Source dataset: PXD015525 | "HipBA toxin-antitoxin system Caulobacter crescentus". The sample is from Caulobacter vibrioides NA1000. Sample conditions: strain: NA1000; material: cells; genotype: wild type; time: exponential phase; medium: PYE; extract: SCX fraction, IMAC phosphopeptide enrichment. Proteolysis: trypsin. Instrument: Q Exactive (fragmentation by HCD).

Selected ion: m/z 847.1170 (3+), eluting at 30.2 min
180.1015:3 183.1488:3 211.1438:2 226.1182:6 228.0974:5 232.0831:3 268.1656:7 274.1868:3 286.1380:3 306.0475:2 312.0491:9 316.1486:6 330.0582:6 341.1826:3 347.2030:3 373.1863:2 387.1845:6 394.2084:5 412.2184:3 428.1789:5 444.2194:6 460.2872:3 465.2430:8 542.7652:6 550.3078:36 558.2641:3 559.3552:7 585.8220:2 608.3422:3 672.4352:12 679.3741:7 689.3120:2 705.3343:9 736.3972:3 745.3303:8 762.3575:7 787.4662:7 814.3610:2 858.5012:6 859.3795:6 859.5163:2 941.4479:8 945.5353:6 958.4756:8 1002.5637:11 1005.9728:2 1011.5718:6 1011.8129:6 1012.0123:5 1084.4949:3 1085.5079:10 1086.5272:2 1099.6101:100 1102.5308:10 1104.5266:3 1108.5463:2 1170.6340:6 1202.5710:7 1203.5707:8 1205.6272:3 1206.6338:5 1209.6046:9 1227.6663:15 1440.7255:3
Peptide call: PQFANFGPVSGPLGAPGSADIVLTAR
ID confidence: high
Elemental formula: C115H179N31O34
Calculated mass: 2538.3231 Da
Mass error: +2.4 ppm
Matched intensity: 67%
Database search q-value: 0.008
Protein's organism: Caulobacter vibrioides
Residues whose order the peaks leave open: P1-Q2, P8-V9, S10-G11, P12-L13, T24-R26
Matched peaks: 1099.6101 = y11; 550.3078 = y11^2; 1227.6663 = y13; 672.4352 = y6; 1002.5637 = y10; 1102.5308 = b11; 1085.5079 = b11-NH3; 705.3343 = b6; 941.4479 = b9-NH3; 745.3303 = b7-NH3; 958.4756 = b9; 268.1656 = int. GPL; 559.3552 = y5; 787.4662 = y7; 762.3575 = b7; 226.1182 = b2; 444.2194 = b4; 387.1845 = int. SADI; 945.5353 = y9; 858.5012 = y8; 428.1789 = int. PGSAD; 558.2641 = b5; 460.2872 = y4; 341.1826 = int. GPVS; 347.2030 = y3; 183.1488 = int. PL-CO; 1440.7255 = b15; 585.8220 = y12^2; 211.1438 = int. PL; 373.1863 = b3